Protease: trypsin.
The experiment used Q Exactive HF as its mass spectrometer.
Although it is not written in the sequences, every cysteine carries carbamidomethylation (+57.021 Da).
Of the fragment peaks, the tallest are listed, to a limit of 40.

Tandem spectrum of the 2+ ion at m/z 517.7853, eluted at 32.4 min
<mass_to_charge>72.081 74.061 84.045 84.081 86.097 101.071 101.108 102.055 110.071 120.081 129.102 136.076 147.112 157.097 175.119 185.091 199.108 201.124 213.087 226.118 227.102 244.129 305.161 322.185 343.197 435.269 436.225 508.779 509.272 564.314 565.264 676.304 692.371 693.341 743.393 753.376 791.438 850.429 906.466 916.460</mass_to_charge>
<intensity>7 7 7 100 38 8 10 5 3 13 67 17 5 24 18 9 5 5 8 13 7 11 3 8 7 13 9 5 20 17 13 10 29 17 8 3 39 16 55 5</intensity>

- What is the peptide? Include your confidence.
  KDVQEIFR, 99%

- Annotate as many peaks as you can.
  175.119: y1
322.185: y2
435.269: y3
564.314: y4
692.371: y5
791.438: y6
906.466: y7
244.129: b2
343.197: b3
305.161: y2-17
226.118: b2-18
227.102: b2-17
101.108: a1
508.779: precursor-18^2+
509.272: precursor-17^2+
72.081: imm. V
84.045: imm. E-18
84.081: imm. K-17
86.097: imm. L/I
101.071: imm. Q
102.055: imm. E
120.081: imm. F

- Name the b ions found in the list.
  b2 and b3.

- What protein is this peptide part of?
  RNA helicase (A0A7M7Q6G7), residues 207 to 214; it is shared, with other genes numbering 1.

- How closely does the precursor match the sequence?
  The computed m/z is 517.7851; the error is therefore +0.4 ppm.

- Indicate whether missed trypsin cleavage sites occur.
  Yes, 1; the enzyme did not cut after K1.